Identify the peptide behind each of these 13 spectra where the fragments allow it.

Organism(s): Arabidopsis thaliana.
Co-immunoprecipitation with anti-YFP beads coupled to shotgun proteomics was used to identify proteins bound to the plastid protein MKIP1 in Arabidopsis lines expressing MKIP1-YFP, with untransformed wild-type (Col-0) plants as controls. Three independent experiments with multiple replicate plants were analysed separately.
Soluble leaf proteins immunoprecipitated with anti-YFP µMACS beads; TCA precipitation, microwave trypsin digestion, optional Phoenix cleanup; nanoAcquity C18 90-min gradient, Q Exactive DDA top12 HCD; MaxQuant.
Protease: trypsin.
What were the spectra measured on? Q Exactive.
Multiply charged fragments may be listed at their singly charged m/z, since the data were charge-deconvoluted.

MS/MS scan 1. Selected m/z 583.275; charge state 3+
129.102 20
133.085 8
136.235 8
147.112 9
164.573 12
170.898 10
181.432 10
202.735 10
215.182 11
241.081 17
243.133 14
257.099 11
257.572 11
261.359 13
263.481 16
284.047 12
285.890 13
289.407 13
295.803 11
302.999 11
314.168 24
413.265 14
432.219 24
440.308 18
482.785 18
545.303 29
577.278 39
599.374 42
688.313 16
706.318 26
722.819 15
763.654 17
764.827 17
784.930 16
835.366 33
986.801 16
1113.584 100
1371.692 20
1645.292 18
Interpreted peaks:
147.11: y1 +K
577.28: y5
706.32: y6 +E
835.37: y7 +E
314.17: b3 +LAE
129.10: y1-H2O
688.31: y6-H2O
Likeliest peptide: LAELVEEEEETEEAK
Certainty: 0.90
Formula: C73H118N16O33
Bonds covered: 5 of 14

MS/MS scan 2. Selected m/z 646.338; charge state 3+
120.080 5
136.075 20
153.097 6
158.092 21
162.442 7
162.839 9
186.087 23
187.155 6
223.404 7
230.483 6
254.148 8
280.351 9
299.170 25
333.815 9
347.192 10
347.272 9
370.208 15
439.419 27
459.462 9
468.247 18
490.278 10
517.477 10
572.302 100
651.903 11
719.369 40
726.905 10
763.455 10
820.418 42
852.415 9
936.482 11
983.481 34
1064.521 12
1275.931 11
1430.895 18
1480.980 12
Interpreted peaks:
347.19: y3 +AEK
572.30: y5 +PQ
719.37: y6 +F
820.42: y7 +T
983.48: y8 +Y
186.09: b2 +NA
299.17: b3 +L
370.21: b4 +A
158.09: a2
120.08: imm. F
136.08: imm. Y
Likeliest peptide: NALAIAVATEYTFPQAEK
Certainty: 0.90
Formula: C88H137N21O28
Bonds covered: 8 of 17

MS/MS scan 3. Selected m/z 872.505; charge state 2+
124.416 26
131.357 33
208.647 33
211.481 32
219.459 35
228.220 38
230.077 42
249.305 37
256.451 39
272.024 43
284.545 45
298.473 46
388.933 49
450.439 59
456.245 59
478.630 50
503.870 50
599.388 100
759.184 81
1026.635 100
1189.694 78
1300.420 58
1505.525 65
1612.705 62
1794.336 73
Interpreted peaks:
599.39: y5
1026.64: y9
1189.69: y10 +Y
230.08: b2 +DN
456.25: b4 +IL
Likeliest peptide: DNILVYVTQVPTLLR
Certainty: 0.90
Formula: C80H134N20O23
Bonds covered: 5 of 14

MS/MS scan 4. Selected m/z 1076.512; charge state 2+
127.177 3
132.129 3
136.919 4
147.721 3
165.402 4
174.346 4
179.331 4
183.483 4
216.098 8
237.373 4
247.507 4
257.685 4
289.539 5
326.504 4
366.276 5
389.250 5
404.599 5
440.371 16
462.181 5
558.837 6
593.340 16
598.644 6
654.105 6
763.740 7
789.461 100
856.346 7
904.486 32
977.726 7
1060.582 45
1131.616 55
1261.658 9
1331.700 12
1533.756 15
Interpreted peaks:
389.25: y3 +LTR
593.34: y5 +GF
789.46: y7 +PV
904.49: y8 +D
1060.58: y10 +GV
1131.62: y11 +A
1331.70: y13 +AE
1533.76: y15 +SD
216.10: b2 +SQ
Likeliest peptide: SQSQSTSDAEAGVDPVGFLTR
Certainty: 0.90
Formula: C89H142N26O36
Bonds covered: 9 of 20

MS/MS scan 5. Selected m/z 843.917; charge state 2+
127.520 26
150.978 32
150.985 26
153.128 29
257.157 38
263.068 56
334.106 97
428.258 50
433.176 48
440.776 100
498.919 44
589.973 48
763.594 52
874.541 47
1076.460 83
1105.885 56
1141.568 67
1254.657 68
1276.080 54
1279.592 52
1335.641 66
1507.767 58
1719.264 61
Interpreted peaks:
428.26: y4
1141.57: y11
1254.66: y12 +L
263.07: b2 +DM(+15.99)
334.11: b3 +A
433.18: b4 +V
257.16: y2-NH3
Likeliest peptide: DM(+15.99)AVLEANGGVWPGVR
Certainty: 0.90
Formula: C73H115N21O23S
Bonds covered: 5 of 15

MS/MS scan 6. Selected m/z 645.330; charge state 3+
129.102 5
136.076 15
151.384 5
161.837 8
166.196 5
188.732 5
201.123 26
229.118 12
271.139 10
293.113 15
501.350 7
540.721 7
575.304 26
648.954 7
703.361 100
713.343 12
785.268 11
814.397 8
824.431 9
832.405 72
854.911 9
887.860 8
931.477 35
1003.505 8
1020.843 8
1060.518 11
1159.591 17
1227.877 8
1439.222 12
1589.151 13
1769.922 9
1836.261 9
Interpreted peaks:
575.30: y5
703.36: y7 +GA
832.41: y8 +E
931.48: y9 +V
1060.52: y10 +E
1159.59: y11 +V
293.11: b2 +YE
1003.51: b9
129.10: y1-H2O
814.40: y8-H2O
201.12: internal-VE-CO
229.12: internal-VE
271.14: internal-VNG
136.08: imm. Y
Likeliest peptide: YEIVNGVVEVEGAAEEVK
Certainty: 0.90
Formula: C85H136N20O31
Bonds covered: 7 of 17

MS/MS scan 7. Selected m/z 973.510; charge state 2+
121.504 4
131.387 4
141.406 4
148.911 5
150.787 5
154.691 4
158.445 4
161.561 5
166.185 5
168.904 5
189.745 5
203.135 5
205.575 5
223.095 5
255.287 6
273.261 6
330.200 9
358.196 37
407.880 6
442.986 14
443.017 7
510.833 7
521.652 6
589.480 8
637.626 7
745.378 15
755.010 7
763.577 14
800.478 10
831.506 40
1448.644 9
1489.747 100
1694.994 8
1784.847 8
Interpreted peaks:
831.51: y7
1489.75: y13
745.38: y13++
358.20: b3 +(+42.01)-TTI
330.20: a3
Likeliest peptide: (+42.01)-TTIVPTSEEDPYLAIVR
Certainty: 0.60

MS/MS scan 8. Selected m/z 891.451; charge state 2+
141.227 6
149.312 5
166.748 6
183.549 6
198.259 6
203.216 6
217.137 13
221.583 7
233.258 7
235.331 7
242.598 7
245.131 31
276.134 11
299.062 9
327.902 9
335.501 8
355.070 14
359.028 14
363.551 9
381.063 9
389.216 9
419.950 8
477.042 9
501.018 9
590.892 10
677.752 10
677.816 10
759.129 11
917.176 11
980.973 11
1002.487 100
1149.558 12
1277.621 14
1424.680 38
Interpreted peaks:
1002.49: y8
1149.56: y9 +F
1277.62: y10 +Q
1424.68: y11 +F
245.13: b2 +ML
217.14: a2
276.13: internal-FQ
389.22: internal-LFQ
Likeliest peptide: MLLFQFPEWSQDLK
Certainty: 0.90
Formula: C85H124N18O22S
Bonds covered: 5 of 13
Protein: Protein TIC 214 (TIC214, P56785)

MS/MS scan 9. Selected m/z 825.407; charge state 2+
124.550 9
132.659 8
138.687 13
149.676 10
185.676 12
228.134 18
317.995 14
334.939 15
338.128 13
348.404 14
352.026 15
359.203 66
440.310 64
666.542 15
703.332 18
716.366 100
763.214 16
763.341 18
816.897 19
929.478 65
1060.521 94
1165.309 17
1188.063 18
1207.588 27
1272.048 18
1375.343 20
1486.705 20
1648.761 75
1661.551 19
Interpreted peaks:
359.20: y3 +PSR
716.37: y6 +TQQ
929.48: y8 +NV
1060.52: y9 +M
1207.59: y10 +F
228.13: b2 +LN
816.90: precursor-NH3++
Likeliest peptide: LNTNFMNVTQQPSR
Certainty: 0.90
Formula: C69H112N22O23S
Bonds covered: 6 of 13

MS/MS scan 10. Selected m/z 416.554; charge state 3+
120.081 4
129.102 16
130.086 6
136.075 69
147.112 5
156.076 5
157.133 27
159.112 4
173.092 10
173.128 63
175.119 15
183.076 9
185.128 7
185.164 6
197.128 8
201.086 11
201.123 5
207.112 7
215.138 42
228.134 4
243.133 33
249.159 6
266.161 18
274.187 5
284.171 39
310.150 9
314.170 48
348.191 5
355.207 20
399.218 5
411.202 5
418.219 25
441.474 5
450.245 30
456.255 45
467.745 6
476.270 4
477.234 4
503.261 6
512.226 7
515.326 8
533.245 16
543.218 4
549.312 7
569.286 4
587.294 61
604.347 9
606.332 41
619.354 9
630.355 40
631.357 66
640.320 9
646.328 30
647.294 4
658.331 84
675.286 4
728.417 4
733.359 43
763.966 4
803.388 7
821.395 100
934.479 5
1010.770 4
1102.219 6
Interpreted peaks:
147.11: y1 +K
284.17: y2 +H
355.21: y3 +A
456.26: y4 +T
587.29: y5 +M
658.33: y6 +A
821.40: y7 +Y
411.20: y7++
934.48: y8 +L
467.75: y8++
503.26: y9++ +A
243.13: b2 +LE
314.17: b3 +A
129.10: y1-H2O
130.09: y1-NH3
266.16: y2-H2O
569.29: y5-H2O
640.32: y6-H2O
803.39: y7-H2O
215.14: a2
157.13: internal-AL-CO
173.09: internal-TA
183.08: internal-EA-H2O
185.13: internal-AL
201.09: internal-EA
310.15: internal-TAH
348.19: internal-ALY
477.23: internal-EALY
136.08: imm. Y
Likeliest peptide: LEALYAMTAHK
Certainty: 0.99
Formula: C56H90N14O16S
Bonds covered: 9 of 10

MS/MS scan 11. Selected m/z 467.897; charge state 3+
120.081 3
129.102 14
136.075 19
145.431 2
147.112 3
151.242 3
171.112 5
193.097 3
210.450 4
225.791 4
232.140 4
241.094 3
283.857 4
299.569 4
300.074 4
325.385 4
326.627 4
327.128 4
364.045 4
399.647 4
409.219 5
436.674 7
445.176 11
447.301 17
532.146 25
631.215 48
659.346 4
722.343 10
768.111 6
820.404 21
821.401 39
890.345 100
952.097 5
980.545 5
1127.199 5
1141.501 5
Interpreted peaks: -
Likeliest peptide: no confident match

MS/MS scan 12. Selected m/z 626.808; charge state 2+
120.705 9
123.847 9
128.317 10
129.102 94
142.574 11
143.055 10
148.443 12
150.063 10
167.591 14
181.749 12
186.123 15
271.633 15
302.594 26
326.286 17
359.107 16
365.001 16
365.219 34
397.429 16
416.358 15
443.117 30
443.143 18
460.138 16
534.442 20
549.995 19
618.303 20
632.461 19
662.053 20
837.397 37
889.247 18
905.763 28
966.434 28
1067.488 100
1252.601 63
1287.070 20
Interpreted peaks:
365.22: y3 +FAK
837.40: y7
966.43: y8 +E
1067.49: y9 +T
186.12: b2 +GK
129.10: y1-H2O
1252.60: precursor
Likeliest peptide: GKTEDDIEFAK
Certainty: 0.75

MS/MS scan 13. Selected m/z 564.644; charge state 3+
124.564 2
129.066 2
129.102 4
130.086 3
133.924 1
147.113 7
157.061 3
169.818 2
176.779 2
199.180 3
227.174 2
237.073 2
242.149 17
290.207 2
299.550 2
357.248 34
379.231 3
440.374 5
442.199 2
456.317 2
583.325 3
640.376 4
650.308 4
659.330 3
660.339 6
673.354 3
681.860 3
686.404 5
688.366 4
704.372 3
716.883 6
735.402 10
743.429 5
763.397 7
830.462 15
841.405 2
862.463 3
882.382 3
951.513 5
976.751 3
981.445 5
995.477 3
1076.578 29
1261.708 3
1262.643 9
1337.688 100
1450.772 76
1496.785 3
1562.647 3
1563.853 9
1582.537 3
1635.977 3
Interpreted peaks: -
Likeliest peptide: none found